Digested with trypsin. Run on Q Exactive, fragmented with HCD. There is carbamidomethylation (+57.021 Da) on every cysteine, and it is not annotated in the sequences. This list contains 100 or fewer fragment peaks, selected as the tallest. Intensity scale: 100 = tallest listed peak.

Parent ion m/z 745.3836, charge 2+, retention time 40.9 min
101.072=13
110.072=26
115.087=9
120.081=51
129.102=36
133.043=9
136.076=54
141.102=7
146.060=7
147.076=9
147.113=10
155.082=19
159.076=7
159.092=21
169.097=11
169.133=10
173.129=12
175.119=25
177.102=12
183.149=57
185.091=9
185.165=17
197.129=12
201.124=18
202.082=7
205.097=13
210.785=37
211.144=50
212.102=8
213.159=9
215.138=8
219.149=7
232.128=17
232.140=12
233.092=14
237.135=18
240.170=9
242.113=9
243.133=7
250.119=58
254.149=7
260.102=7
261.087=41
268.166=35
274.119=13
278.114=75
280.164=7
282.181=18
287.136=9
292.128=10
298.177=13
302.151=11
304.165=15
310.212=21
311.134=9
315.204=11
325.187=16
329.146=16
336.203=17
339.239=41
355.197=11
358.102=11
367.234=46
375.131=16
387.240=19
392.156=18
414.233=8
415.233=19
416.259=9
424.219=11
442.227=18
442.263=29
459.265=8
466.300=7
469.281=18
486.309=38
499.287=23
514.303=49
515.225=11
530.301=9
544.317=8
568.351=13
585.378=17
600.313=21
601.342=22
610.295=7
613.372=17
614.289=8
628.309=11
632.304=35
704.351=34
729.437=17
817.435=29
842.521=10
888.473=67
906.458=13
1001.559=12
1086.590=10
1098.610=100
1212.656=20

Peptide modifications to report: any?
No, none to report.

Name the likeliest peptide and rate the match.
NYNPIAICQAIGR
Chance of being right: 0.99

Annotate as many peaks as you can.
101.072 [imm(Q)], 133.043 [imm(C(cam))], 136.076 [imm(Y)], 175.119 [y1], 232.140 [y2], 250.119 [a2], 260.102 [b2-H2O], 261.087 [b2-NH3], 278.114 [b2], 282.181 [internal PIA], 325.187 [internal NPI], 375.131 [b3-NH3], 392.156 [b3], 416.259 [y4], 544.317 [y5], 704.351 [y6], 817.435 [y7], 888.473 [y8], 1001.559 [y9], 1098.610 [y10], 1212.656 [y11]
Looks chimeric with: GFSLDELKAAGINR, 2+, precursor 745.91. Ions: 205.097 [b2], 292.128 [b3], 459.265 [y4], 530.301 [y5], 601.342 [y6], 729.437 [y7], 842.521 [y8], 1086.590 [y10]